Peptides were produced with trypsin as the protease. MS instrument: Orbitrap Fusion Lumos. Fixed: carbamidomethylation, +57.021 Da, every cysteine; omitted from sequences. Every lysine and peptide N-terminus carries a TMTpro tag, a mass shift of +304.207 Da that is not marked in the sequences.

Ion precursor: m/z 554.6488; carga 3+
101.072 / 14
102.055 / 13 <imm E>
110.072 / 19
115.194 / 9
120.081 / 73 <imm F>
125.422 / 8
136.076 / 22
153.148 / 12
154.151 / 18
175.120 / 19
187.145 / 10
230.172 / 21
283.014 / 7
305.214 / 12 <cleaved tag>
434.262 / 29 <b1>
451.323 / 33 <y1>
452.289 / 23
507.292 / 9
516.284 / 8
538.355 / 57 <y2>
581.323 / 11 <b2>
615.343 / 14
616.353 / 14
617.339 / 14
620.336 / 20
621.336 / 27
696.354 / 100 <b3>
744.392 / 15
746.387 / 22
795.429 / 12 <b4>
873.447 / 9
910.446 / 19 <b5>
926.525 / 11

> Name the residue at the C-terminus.
Lysine, written K.

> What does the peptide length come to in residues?
The peptide has 9 residues.

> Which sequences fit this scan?
* EFDVDTLSK (prob. 0.99)

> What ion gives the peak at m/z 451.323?
That peak, m/z 451.323, is y1: the last residue (K), charge 1+.